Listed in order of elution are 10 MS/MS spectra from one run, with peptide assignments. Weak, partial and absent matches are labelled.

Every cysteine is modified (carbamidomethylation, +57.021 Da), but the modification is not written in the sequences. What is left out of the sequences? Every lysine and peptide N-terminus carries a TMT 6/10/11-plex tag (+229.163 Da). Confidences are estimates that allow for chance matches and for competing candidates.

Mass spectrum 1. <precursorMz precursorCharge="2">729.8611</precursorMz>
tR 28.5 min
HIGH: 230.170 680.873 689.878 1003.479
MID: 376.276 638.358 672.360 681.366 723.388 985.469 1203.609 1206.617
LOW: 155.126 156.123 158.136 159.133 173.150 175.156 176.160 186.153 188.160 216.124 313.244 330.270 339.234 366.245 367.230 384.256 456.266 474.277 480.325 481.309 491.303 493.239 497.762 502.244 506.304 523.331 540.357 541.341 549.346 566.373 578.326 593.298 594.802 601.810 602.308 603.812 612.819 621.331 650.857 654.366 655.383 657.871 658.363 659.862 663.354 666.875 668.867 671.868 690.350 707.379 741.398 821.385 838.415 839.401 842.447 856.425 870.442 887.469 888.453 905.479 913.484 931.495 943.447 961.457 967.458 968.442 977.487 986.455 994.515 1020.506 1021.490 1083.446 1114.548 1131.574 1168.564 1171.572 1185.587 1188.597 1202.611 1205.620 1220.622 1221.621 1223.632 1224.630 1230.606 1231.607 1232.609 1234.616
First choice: HRDS(+79.97)YDK
Chance of being right: 0.99
Modified residues: phosphorylation on S4
Calculated monoisotopic mass: 1457.7070 Da
Error: +0.5 ppm
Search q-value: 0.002
Residues the ladder does not order: none
Marked peaks: 230.170 is tag ion, 339.234 is a1, 367.230 is b1, 376.276 is y1, 474.277 is y2-NH3, 491.303 is y2, 493.239 is b6-H3PO4^2, 497.762 is y6-H3PO4^2, 506.304 is b2-NH3, 523.331 is b2, 621.331 is b3-NH3, 638.358 is b3, 654.366 is y3, 680.873 is prec-H3PO4^2, 707.379 is b4-H3PO4, 723.388 is y4-H3PO4, 838.415 is y5-H3PO4, 870.442 is b5-H3PO4, 985.469 is b6-H3PO4, 994.515 is y6-H3PO4, 1083.446 is b6

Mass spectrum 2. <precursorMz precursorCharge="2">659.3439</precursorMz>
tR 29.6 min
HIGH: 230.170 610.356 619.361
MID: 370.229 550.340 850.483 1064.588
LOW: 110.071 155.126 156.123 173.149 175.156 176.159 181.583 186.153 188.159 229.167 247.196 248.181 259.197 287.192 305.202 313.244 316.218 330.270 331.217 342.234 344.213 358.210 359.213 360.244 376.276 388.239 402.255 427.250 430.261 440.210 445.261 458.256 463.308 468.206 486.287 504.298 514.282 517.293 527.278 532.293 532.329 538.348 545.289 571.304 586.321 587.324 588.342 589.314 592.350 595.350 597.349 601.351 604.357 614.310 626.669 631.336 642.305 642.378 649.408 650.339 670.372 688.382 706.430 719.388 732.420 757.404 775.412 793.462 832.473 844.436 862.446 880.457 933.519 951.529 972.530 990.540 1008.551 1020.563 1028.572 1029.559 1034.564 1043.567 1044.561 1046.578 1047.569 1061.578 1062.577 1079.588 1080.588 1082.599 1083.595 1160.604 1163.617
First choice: GT(+79.97)GSGVSSK
Chance of being right: 0.95
Modified residues: phosphorylation on T2
Calculated monoisotopic mass: 1316.6743 Da
Error: -0.8 ppm
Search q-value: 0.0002
Residues the ladder does not order: none
Marked peaks: 230.170 is tag ion, 259.197 is a1, 287.192 is b1, 370.229 is b2-H3PO4, 376.276 is y1, 427.250 is b3-H3PO4, 440.210 is a2, 463.308 is y2, 468.206 is b2, 514.282 is b4-H3PO4, 532.329 is y3-H2O, 550.340 is y3, 571.304 is b5-H3PO4, 610.356 is prec-H3PO4^2, 649.408 is y4, 650.339 is prec-H2O^2, 670.372 is b6-H3PO4, 706.430 is y5, 757.404 is b7-H3PO4, 793.462 is y6, 832.473 is y7-H2O, 844.436 is b8-H3PO4, 850.483 is y7, 933.519 is y8-H3PO4

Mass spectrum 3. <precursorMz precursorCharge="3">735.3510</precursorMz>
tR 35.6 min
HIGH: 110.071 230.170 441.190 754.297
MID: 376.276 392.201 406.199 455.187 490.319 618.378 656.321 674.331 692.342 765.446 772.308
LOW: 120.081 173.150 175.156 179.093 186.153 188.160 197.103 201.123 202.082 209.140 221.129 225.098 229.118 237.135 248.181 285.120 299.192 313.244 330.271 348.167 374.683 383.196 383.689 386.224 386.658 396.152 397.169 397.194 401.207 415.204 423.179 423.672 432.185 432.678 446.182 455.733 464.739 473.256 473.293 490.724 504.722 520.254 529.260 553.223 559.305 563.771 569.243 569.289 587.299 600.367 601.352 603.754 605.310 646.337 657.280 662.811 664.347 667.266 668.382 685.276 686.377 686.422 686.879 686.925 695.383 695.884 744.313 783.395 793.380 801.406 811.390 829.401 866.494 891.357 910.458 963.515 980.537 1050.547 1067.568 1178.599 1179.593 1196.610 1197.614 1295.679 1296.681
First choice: S(+79.97)SSNSHVESNTFQNK
Chance of being right: 0.98
Modified residues: phosphorylation on S1
Calculated monoisotopic mass: 2203.0312 Da
Error: -0.0 ppm
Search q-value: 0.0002
Residues the ladder does not order: S2-N4
Marked peaks: 110.071 is imm. H, 120.081 is imm. F, 197.103 is SH-CO internal, 201.123 is VE-CO internal, 202.082 is SN internal, 209.140 is HV-CO internal, 225.098 is SH internal, 229.118 is VE internal, 230.170 is tag ion, 237.135 is HV internal, 376.276 is y1, 386.224 is b2-H3PO4, 397.169 is b1, 406.199 is b6-H3PO4^2, 446.182 is b6-H2O^2, 455.187 is b6^2, 455.733 is b7-H3PO4^2, 473.256 is b3-H3PO4, 473.293 is y2-NH3, 490.319 is y2, 504.722 is b7^2, 520.254 is b8-H3PO4^2, 553.223 is b3-H2O, 563.771 is b9-H3PO4^2, 569.243 is b8^2, 587.299 is b4-H3PO4, 600.367 is y3-H2O, 601.352 is y3-NH3, 603.754 is b9-H2O^2, 618.378 is y3, 657.280 is a4, 667.266 is b4-H2O, 674.331 is b5-H3PO4, 685.276 is b4, 744.313 is a5, 754.297 is b5-H2O, 765.446 is y4, 772.308 is b5, 811.390 is b6-H3PO4, 866.494 is y5, 891.357 is b6-H2O, 910.458 is b7-H3PO4, 963.515 is y6-NH3, 980.537 is y6, 1050.547 is y7-NH3, 1067.568 is y7, 1178.599 is y8-H2O, 1179.593 is y8-NH3, 1196.610 is y8, 1197.614 is y8 13C, 1295.679 is y9, 1296.681 is y9 13C

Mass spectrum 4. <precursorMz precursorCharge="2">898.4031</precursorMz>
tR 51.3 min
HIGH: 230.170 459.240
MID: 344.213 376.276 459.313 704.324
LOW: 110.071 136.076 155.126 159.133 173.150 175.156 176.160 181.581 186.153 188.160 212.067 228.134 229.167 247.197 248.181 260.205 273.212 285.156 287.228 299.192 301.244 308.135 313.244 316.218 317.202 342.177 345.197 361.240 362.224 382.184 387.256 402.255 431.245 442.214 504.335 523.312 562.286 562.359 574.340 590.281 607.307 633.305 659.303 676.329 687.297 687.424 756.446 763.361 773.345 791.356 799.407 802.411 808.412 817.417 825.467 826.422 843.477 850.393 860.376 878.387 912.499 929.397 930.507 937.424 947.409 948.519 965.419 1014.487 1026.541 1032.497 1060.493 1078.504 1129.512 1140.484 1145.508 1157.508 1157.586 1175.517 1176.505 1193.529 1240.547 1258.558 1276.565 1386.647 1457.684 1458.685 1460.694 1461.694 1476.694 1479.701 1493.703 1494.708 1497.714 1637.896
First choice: NDMNSSS(+79.97)LDM(+15.99)K
Chance of being right: 0.95
Also possible: NDMNSS(+79.97)SLDM(+15.99)K - 0.05
Modified residues: phosphorylation on S7 and oxidation on M10
Calculated monoisotopic mass: 1794.7935 Da
Error: -1.0 ppm
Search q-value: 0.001
Residues the ladder does not order: S7-D9
Marked peaks under the best match: 230.170 is tag ion, 316.218 is a1, 344.213 is b1, 376.276 is y1, 431.245 is a2, 442.214 is b2-NH3, 459.240 is b2, 459.313 is y2-CH4SO, 523.312 is y2, 562.286 is a3, 574.340 is y3-CH4SO, 590.281 is b3, 676.329 is a4, 687.297 is b4-NH3, 687.424 is y4-CH4SO, 704.324 is b4, 763.361 is a5, 773.345 is b5-H2O, 791.356 is b5, 850.393 is a6, 860.376 is b6-H2O, 878.387 is b6, 947.409 is b7-H3PO4, 1060.493 is b8-H3PO4, 1175.517 is b9-H3PO4

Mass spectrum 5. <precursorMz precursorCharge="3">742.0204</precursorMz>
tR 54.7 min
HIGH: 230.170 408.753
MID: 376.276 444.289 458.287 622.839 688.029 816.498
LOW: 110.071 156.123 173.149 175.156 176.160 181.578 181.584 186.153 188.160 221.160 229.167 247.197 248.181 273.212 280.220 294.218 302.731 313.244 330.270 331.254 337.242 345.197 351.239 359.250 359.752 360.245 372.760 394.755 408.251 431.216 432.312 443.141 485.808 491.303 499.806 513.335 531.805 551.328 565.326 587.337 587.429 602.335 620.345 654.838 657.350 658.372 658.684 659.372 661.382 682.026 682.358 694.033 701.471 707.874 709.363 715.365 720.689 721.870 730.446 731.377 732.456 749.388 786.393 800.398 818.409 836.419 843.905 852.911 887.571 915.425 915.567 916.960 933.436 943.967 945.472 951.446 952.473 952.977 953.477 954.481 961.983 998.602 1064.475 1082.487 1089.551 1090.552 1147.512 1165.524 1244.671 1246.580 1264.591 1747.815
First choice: KNDVM(+15.99)MDS(+79.97)EEDK
Chance of being right: 0.99
Modified residues: oxidation on M5 and phosphorylation on S8
Calculated monoisotopic mass: 2223.0409 Da
Error: -0.7 ppm
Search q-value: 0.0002
Residues the ladder does not order: M6-D7
Marked peaks: 230.170 is tag ion, 294.218 is b1^2, 351.239 is b2^2, 359.250 is y1-NH3, 376.276 is y1, 408.753 is b3^2, 458.287 is b4^2, 491.303 is y2, 531.805 is b5^2, 587.429 is b1, 602.335 is y3-H2O, 620.345 is y3, 654.838 is b7^2, 701.471 is b2, 709.363 is prec-H3PO4^3, 720.689 is prec-CH4SO^3, 731.377 is y4-H2O, 749.388 is y4, 816.498 is b3, 818.409 is y5-H3PO4, 887.571 is a4, 915.567 is b4, 933.436 is y6-H3PO4, 998.602 is b5-CH4SO, 1064.475 is y7-H3PO4, 1244.671 is b7-CH4SO

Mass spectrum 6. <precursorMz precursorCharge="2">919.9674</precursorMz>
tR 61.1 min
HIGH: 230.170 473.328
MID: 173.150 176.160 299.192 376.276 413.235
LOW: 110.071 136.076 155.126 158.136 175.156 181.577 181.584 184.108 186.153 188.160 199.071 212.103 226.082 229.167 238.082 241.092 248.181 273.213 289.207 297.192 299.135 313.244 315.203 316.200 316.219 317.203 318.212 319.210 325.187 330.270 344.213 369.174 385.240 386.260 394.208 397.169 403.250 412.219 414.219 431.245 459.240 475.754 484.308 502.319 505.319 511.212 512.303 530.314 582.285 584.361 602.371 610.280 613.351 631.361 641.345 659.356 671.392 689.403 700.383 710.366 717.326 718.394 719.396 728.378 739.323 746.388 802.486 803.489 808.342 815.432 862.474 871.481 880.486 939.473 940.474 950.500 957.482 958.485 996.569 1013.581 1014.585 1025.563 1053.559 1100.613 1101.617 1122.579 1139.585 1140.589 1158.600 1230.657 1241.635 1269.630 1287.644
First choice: S(+79.97)NVESPNISEPK
Chance of being right: 0.99
Modified residues: phosphorylation on S1
Calculated monoisotopic mass: 1837.9229 Da
Error: -1.4 ppm
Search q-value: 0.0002
Residues the ladder does not order: P6-N7
Marked peaks: 230.170 is tag ion, 299.135 is SPN internal, 325.187 is PNI internal, 369.174 is a1, 376.276 is y1, 397.169 is b1, 412.219 is SPNI internal, 413.235 is b2-H3PO4, 473.328 is y2, 511.212 is b2, 512.303 is b3-H3PO4, 582.285 is a3, 584.361 is y3-H2O, 602.371 is y3, 610.280 is b3, 641.345 is b4-H3PO4, 671.392 is y4-H2O, 689.403 is y4, 728.378 is b5-H3PO4, 739.323 is b4, 802.486 is y5, 808.342 is b5-H2O, 939.473 is b7-H3PO4, 1013.581 is y7, 1100.613 is y8, 1139.585 is b9-H3PO4

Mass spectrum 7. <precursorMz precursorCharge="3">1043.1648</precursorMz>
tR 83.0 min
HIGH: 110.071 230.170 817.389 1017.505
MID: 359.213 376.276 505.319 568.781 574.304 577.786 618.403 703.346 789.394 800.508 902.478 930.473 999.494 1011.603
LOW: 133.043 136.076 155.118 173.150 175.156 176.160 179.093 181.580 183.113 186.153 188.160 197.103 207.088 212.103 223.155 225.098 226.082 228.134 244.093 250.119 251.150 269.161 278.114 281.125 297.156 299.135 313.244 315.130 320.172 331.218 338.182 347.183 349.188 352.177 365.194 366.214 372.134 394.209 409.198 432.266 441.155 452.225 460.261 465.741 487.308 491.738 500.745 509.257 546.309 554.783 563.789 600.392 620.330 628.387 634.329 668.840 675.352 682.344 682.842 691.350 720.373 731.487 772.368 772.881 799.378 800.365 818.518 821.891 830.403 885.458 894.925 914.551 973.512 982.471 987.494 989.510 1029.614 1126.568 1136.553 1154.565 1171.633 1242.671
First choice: ETNENISHLNYNEACPNS(+79.97)IIEK
Chance of being right: 0.99
Modified residues: phosphorylation on S18
Calculated monoisotopic mass: 3126.4735 Da
Error: -0.3 ppm
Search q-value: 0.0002
Residues the ladder does not order: N12-S18
Marked peaks: 110.071 is imm. H, 133.043 is imm. C(cam), 136.076 is imm. Y, 197.103 is SH-CO internal, 207.088 is SH-H2O internal, 212.103 is PN internal, 223.155 is HL-CO internal, 225.098 is SH internal, 226.082 is NE-H2O internal, 228.134 is NI internal, 230.170 is tag ion, 244.093 is NE internal, 250.119 is NY-CO internal, 251.150 is HL internal, 278.114 is NY internal, 315.130 is NEA internal, 320.172 is ISH-H2O internal, 331.218 is a1, 338.182 is ISH internal, 359.213 is b1, 365.194 is HLN internal, 372.134 is CPN internal, 376.276 is y1, 432.266 is a2, 452.225 is NISH internal, 460.261 is b2, 487.308 is y2-H2O, 505.319 is y2, 546.309 is a3, 568.781 is b8-H2O^2, 574.304 is b3, 577.786 is b8^2, 600.392 is y3-H2O, 618.403 is y3, 634.329 is b9^2, 675.352 is a4, 682.344 is b10-H2O^2, 682.842 is b10-NH3^2, 691.350 is b10^2, 703.346 is b4, 731.487 is y4, 772.881 is b11^2, 789.394 is a5, 799.378 is b5-H2O, 800.365 is b5-NH3, 800.508 is y5-H3PO4, 817.389 is b5, 902.478 is a6, 914.551 is y6-H3PO4, 930.473 is b6, 989.510 is a7, 999.494 is b7-H2O, 1011.603 is y7-H3PO4, 1017.505 is b7, 1126.568 is a8, 1136.553 is b8-H2O, 1154.565 is b8, 1171.633 is y8-H3PO4, 1242.671 is y9-H3PO4

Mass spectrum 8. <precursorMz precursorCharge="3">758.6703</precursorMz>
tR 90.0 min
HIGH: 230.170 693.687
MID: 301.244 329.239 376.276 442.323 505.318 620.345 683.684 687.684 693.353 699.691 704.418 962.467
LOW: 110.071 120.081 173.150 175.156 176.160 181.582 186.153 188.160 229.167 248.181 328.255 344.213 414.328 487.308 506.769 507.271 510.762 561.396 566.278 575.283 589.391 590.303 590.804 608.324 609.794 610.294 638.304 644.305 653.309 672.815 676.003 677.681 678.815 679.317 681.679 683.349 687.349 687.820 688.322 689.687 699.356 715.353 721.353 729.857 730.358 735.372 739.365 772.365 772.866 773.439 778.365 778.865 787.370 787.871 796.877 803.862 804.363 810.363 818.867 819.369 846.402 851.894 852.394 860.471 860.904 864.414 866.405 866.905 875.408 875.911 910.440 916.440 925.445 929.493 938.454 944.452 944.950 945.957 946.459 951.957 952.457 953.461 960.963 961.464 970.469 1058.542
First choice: VLFDS(+79.97)SS(+79.97)EREDDEK
Chance of being right: 0.95
Modified residues: phosphorylation on S5 and phosphorylation on S7
Calculated monoisotopic mass: 2272.9908 Da
Error: -0.7 ppm
Residues the ladder does not order: S5-S7
Marked peaks: 120.081 is imm. F, 230.170 is tag ion, 301.244 is a1, 329.239 is b1, 376.276 is y1, 414.328 is a2, 442.323 is b2, 487.308 is y2-H2O, 505.318 is y2, 510.762 is y6^2, 561.396 is a3, 566.278 is y7-H2O^2, 575.283 is y7^2, 589.391 is b3, 609.794 is y8-H3PO4^2, 610.294 is y8-H3PO4^2 13C, 620.345 is y3, 653.309 is y9-H3PO4^2, 704.418 is b4, 735.372 is y4, 773.439 is b5-H3PO4, 846.402 is y5-H2O, 860.471 is b6-H3PO4, 864.414 is y5

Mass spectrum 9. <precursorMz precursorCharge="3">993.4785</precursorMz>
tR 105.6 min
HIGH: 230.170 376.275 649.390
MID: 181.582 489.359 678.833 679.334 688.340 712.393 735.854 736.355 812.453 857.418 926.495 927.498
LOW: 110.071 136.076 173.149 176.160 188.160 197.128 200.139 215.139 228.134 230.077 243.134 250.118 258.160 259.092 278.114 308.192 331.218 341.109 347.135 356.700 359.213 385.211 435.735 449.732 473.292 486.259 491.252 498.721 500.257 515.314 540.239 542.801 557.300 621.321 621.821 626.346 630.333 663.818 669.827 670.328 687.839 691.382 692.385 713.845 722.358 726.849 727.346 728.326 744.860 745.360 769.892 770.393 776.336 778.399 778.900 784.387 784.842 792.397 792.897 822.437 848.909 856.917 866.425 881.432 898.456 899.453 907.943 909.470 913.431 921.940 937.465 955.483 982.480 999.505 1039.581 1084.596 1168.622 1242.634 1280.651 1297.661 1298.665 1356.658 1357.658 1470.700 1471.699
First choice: ERQS(+79.97)GETLEDNIEEINYCIK
Chance of being right: 0.99
Modified residues: phosphorylation on S4
Calculated monoisotopic mass: 2977.4146 Da
Error: -0.3 ppm
Residues the ladder does not order: Q3-E6, T7-N11
Marked peaks: 136.076 is imm. Y, 197.128 is TL-H2O internal, 200.139 is NI-CO internal, 215.139 is TL internal, 228.134 is NI internal, 230.077 is DN internal, 230.170 is tag ion, 243.134 is LE internal, 250.118 is NY-CO internal, 258.160 is b2^2, 259.092 is EE internal, 278.114 is NY internal, 331.218 is a1, 356.700 is b4-H3PO4^2, 359.213 is b1, 376.275 is y1, 385.211 is b5-H3PO4^2, 449.732 is b6-H3PO4^2, 489.359 is y2, 498.721 is b6^2, 500.257 is b7-H3PO4^2, 515.314 is b2, 540.239 is b7-H2O^2, 621.321 is b9-H3PO4^2, 621.821 is b9-H3PO4^2 13C, 626.346 is b3-NH3, 649.390 is y3, 678.833 is b10-H3PO4^2, 679.334 is b10-H3PO4^2 13C, 712.393 is b4-H3PO4, 735.854 is b11-H3PO4^2, 736.355 is b11-H3PO4^2 13C, 776.336 is b11-NH3^2, 784.842 is b11^2, 792.397 is b12-H3PO4^2, 812.453 is y4, 856.917 is b13-H3PO4^2, 857.418 is b13-H3PO4^2 13C, 898.456 is b6-H3PO4, 899.453 is b6-H3PO4 13C, 909.470 is y5-NH3, 926.495 is y5, 927.498 is y5 13C, 999.505 is b7-H3PO4, 1039.581 is y6, 1168.622 is y7, 1297.661 is y8, 1298.665 is y8 13C, 1356.658 is b10-H3PO4, 1357.658 is b10-H3PO4 13C, 1470.700 is b11-H3PO4, 1471.699 is b11-H3PO4 13C

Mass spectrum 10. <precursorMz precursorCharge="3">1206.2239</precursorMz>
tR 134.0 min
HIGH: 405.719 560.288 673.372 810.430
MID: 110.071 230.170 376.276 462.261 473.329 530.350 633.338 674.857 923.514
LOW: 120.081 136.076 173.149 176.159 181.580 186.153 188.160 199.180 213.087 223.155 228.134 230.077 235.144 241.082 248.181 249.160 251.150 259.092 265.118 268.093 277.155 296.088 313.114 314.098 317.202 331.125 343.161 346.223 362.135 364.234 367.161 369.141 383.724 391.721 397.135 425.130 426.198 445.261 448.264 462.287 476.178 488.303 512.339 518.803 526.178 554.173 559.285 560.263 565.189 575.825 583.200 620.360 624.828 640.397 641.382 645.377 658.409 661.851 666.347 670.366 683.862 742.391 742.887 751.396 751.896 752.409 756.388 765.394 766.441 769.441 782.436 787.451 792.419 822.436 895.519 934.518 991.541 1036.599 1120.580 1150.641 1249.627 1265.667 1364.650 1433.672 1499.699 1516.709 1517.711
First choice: SQDIHILNDTYLY(+79.97)VTS(+79.97)DEEGFEQGPK
Chance of being right: 0.30
Also possible: SQDIHILNDT(+79.97)YLYVTS(+79.97)DEEGFEQGPK - 0.25; SQDIHILNDT(+79.97)YLY(+79.97)VTSDEEGFEQGPK - 0.10; SQDIHILNDTYLYVT(+79.97)S(+79.97)DEEGFEQGPK - 0.10
Marked peaks under the best match: 110.071 is imm. H, 120.081 is imm. F, 136.076 is imm. Y, 223.155 is IH-CO internal, 228.134 is LN internal, 230.077 is ND internal, 230.170 is tag ion, 241.082 is EE-H2O internal, 249.160 is YL-CO internal, 251.150 is IH internal, 259.092 is EE internal, 265.118 is TY internal, 277.155 is YL internal, 313.114 is NDT-H2O internal, 317.202 is b1, 331.125 is NDT internal, 343.161 is LND internal, 364.234 is IHI internal, 376.276 is y1, 405.719 is b5^2, 445.261 is b2, 462.261 is b6^2, 473.329 is y2, 512.339 is y3-H2O, 518.803 is b7^2, 530.350 is y3, 560.288 is b3, 575.825 is b8^2, 624.828 is b9-NH3^2, 633.338 is b9^2, 640.397 is y4-H2O, 641.382 is y4-NH3, 645.377 is a4, 658.409 is y4, 673.372 is b4, 674.857 is b10-H2O^2, 683.862 is b10^2, 756.388 is b11-H2O^2, 765.394 is b11^2, 769.441 is y5-H2O, 782.436 is a5, 787.451 is y5, 792.419 is b5-H2O, 810.430 is b5, 895.519 is a6, 923.514 is b6, 934.518 is y6, 991.541 is y7, 1036.599 is b7, 1120.580 is y8, 1150.641 is b8, 1249.627 is y9, 1265.667 is b9, 1364.650 is y10, 1433.672 is y11-H3PO4

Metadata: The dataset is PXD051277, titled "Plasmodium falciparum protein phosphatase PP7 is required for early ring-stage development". The sample was sourced from Plasmodium falciparum 3D7. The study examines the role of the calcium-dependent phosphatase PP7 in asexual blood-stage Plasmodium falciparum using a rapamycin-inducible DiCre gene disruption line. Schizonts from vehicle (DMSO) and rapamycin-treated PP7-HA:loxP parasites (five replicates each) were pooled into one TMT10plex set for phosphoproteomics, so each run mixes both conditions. Conditions of this sample: strain: 3D7 DiCre PP7-HA:loxP; material: schizonts (saponin-lysed parasite pellet); medium: RPMI 1640 with Albumax II in human erythrocytes; extract: SMOAC phosphopeptide enrichment, basic reversed-phase fractionation; tmt channels: vehicle (DMSO) vs rapamycin-induced PP7 disruption, 5 each; fraction: fraction 4. Proteins were digested with trypsin. The instrument in this experiment was Orbitrap Eclipse; ions were fragmented by HCD.